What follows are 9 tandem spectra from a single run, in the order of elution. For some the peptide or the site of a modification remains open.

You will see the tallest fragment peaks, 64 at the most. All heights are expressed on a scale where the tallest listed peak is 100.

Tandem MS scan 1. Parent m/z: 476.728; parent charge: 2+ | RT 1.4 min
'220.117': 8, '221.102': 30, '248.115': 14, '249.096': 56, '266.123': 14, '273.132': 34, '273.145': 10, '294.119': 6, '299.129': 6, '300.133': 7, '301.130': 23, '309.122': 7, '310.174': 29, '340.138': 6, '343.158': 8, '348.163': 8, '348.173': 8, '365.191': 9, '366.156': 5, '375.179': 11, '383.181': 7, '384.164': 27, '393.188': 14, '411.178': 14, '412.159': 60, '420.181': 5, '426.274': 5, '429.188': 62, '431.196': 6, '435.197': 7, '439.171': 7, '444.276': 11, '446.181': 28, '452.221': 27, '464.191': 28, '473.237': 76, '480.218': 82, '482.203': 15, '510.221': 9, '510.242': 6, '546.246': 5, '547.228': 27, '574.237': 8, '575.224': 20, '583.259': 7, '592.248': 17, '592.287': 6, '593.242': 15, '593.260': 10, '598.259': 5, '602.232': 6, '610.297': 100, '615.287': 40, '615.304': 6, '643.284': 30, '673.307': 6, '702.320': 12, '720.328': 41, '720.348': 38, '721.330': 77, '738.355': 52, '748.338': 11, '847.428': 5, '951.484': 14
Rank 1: DVQHYYK
Conf.: 65%
Measured neutral mass: 951.441 Da
Peak assignments: 310.174 y2; 343.158 b3; 365.191 internal VQH; 429.188 internal QHY; 452.221 a4; 464.191 internal HYY; 473.237 y3; 480.218 b4; 592.248 internal QHYY; 592.287 y4-H2O; 610.297 y4; 615.287 a5; 643.284 b5; 721.330 y5-NH3; 738.355 y5

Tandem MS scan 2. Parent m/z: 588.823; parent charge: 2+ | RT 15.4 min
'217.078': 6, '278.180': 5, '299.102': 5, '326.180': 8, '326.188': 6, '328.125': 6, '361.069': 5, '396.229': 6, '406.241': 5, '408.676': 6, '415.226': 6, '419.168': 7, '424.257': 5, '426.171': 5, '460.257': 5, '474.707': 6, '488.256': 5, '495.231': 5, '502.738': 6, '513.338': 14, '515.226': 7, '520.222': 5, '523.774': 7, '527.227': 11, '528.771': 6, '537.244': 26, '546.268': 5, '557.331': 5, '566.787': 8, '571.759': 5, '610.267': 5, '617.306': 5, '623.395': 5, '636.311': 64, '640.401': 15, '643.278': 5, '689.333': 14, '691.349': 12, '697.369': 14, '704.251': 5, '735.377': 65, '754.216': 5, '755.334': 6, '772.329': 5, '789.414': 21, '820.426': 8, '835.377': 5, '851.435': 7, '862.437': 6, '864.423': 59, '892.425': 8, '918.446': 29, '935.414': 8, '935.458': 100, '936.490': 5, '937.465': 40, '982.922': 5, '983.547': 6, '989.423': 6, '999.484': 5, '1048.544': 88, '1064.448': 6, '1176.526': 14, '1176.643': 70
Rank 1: KLAEVVTC[+57.0215]TR
Conf.: 98%
Calculated monoisotopic mass: 1175.6332 Da
Share of listed intensity explained: 54%
Measured neutral mass: 1175.631 Da
Residues the ladder does not order: T7-R10
Peak assignments: 419.168 y3-NH3; 424.257 b4-H2O; 520.222 y4-NH3; 537.244 y4; 636.311 y5; 640.401 b6; 735.377 y6; 864.423 y7; 935.458 y8; 1048.544 y9; 1176.643 prec

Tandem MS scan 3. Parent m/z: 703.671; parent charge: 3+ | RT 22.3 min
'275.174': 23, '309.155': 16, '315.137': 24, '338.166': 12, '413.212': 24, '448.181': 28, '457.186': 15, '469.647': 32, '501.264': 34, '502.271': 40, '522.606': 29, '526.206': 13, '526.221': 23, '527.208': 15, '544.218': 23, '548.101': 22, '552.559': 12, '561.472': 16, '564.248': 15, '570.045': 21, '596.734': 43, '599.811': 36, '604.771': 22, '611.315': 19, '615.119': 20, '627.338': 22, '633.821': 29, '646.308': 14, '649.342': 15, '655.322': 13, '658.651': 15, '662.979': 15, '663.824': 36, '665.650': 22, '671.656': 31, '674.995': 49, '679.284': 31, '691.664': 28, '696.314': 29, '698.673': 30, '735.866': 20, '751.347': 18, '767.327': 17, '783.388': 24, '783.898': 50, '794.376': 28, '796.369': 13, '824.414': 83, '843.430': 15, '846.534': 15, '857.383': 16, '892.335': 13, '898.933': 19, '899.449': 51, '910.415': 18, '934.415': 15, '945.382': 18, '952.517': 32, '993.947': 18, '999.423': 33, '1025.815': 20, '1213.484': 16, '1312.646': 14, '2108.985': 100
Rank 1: SPEETPAAESSAKPPEPEQK
Conf.: 80%
Measured neutral mass: 2107.991 Da
Peak assignments: 275.174 y2; 501.264 y4; 526.221 b5-H2O; 544.218 b5; 655.322 y12-NH3²⁺; 663.824 y12²⁺; 783.388 y15²⁺; 796.369 b16-NH3²⁺; 824.414 y7; 952.517 y8; 999.423 b10; 2108.985 prec

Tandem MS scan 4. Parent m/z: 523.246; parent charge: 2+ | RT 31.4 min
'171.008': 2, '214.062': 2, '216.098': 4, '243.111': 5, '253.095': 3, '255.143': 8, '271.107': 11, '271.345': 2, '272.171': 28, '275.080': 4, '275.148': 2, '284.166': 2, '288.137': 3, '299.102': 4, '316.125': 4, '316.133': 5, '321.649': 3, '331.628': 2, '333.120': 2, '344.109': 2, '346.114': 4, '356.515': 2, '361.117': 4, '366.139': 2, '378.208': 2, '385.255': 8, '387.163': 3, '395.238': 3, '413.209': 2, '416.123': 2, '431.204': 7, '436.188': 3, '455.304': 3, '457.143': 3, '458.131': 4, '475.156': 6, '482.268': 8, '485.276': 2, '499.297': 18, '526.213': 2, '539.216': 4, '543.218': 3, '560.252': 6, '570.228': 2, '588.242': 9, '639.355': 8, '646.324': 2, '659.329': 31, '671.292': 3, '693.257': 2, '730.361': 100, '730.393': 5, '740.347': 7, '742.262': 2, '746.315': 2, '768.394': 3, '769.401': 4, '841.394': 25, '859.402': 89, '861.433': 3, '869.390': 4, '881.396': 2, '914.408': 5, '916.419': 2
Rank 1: WEAC[+57.0215]NIPR
Conf.: 98%
Calculated monoisotopic mass: 1044.4811 Da
Share of listed intensity explained: 67%
Measured neutral mass: 1044.477 Da
Residues the ladder does not order: P7-R8
Peak assignments: 255.143 y2-NH3; 272.171 y2; 275.080 internal C[+57.0215]N; 288.137 a2; 316.133 b2; 321.649 y5-NH3²⁺; 361.117 internal EAC[+57.0215]; 385.255 y3; 387.163 b3; 475.156 internal EAC[+57.0215]N; 482.268 y4-NH3; 499.297 y4; 659.329 y5; 730.361 y6; 841.394 y7-H2O; 859.402 y7

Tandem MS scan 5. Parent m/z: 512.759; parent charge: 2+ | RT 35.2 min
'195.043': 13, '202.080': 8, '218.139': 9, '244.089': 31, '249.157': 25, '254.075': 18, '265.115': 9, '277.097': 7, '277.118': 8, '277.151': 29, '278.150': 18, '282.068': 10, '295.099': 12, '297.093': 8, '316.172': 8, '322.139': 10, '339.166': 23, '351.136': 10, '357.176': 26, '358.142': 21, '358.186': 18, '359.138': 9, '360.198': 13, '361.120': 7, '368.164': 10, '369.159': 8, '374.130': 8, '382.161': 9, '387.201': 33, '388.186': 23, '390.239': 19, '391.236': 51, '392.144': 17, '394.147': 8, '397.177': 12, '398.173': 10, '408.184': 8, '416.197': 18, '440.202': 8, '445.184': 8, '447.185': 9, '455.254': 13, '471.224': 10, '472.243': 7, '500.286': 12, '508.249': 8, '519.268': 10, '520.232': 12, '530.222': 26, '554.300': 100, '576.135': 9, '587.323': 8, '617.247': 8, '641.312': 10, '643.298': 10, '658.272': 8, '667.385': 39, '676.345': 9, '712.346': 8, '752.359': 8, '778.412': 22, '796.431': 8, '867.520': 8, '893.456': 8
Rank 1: NDQIYIMK
Conf.: 50%
Measured neutral mass: 1023.503 Da
Peak assignments: 202.080 a2; 278.150 y2; 357.176 internal DQI; 358.142 b3; 390.239 internal IYI; 391.236 y3; 471.224 b4; 554.300 y4; 617.247 b5-NH3; 667.385 y5; 778.412 y6-NH3; 893.456 y7-NH3

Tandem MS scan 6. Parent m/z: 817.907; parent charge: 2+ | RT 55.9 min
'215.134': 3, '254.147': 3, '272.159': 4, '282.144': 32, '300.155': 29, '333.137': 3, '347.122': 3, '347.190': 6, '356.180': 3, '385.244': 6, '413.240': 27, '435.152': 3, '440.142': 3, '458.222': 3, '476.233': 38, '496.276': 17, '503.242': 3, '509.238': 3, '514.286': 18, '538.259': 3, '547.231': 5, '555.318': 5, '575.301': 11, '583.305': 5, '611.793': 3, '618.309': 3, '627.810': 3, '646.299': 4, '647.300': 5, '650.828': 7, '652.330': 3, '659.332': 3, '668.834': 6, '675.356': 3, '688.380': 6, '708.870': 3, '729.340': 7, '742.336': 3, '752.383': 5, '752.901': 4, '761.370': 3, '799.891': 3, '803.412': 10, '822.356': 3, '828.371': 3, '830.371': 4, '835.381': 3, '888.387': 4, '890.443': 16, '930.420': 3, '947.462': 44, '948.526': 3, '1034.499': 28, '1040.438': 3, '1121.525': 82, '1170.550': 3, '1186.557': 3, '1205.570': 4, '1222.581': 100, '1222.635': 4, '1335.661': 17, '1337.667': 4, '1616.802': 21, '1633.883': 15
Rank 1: unassigned
Measured neutral mass: 1633.799 Da

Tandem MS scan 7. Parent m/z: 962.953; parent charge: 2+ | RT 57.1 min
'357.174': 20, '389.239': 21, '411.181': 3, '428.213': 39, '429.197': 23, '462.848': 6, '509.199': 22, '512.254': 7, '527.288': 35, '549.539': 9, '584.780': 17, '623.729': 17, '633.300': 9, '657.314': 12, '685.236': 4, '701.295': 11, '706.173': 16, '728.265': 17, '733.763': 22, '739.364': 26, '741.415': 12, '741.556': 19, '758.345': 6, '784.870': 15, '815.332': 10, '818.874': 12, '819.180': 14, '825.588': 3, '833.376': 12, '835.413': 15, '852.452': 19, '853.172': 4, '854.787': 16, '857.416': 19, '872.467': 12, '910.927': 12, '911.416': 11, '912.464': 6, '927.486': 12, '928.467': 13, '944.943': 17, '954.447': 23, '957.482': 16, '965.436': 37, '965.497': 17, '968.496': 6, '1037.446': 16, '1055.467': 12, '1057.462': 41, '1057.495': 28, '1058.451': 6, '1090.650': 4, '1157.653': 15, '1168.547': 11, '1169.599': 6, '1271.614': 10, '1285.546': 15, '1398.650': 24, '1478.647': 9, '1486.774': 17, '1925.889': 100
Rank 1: NLEAVETLGSTSTIC[+57.0215]SDK
Conf.: 85%
Calculated monoisotopic mass: 1923.9095 Da
Share of listed intensity explained: 33%
Measured neutral mass: 1923.891 Da
Residues the ladder does not order: N1-E3, E6-T7, T11-I14, C15-K18
Peak assignments: 357.174 b3; 411.181 b4-NH3; 428.213 b4; 429.197 internal EAVE; 509.199 y4; 527.288 b5; 584.780 y11²⁺; 739.364 b7-H2O; 784.870 y15²⁺; 852.452 b8-H2O; 911.416 y8; 927.486 b9; 954.447 prec-NH3²⁺; 1037.446 y10-H2O; 1055.467 y10; 1168.547 y11; 1398.650 y13

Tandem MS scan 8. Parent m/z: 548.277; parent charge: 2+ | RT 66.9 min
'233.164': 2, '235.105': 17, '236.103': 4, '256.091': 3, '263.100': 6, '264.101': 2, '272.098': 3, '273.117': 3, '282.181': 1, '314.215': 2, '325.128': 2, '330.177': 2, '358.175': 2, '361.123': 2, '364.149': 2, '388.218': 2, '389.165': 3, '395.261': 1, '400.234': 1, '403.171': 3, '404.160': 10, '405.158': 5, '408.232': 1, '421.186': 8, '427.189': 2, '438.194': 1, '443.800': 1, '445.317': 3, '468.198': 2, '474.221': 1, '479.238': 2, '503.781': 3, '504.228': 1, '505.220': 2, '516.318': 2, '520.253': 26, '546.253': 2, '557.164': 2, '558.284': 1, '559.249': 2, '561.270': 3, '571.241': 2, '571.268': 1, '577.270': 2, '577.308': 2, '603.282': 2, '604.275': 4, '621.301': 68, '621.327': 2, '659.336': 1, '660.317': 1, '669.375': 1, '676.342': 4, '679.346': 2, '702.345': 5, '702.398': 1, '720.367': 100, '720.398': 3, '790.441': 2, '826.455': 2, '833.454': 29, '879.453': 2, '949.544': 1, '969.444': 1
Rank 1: DFIVTVMDR
Conf.: 95%
Calculated monoisotopic mass: 1094.5430 Da
Share of listed intensity explained: 72%
Measured neutral mass: 1094.539 Da
Residues the ladder does not order: D1-F2, M7-R9
Peak assignments: 235.105 a2; 263.100 b2; 273.117 y2-NH3; 358.175 b3-H2O; 403.171 y3-H2O; 404.160 y3-NH3; 421.186 y3; 520.253 y4; 558.284 b5-H2O; 604.275 y5-NH3; 621.301 y5; 720.367 y6; 833.454 y7

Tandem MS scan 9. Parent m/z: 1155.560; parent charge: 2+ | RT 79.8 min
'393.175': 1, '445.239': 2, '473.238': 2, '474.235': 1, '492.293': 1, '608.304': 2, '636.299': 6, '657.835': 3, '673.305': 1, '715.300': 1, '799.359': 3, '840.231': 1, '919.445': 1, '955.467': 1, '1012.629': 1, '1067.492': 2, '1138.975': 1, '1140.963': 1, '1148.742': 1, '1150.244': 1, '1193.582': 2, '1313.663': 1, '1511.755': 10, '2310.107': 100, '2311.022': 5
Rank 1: [-17.0265]-QTIFYYPTSPSQEHGVFAVR
Conf.: 90%
Calculated monoisotopic mass: 2309.1117 Da
Share of listed intensity explained: 84%
Measured neutral mass: 2309.105 Da
Residues the ladder does not order: Q1-F4, P7-T8, S9-V16, F17-R20
Peak assignments: 473.238 b4; 492.293 y4; 608.304 a5; 636.299 b5; 799.359 b6; 919.445 y16²⁺; 1313.663 y12; 1511.755 y14; 2310.107 prec

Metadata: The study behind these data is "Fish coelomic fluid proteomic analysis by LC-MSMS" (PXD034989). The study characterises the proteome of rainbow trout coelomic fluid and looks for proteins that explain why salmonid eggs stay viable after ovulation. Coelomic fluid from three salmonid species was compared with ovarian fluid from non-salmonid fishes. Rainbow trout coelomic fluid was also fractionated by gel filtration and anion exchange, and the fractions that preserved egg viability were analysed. Enzyme: trypsin. The experiment used timsTOF Pro as its mass spectrometer.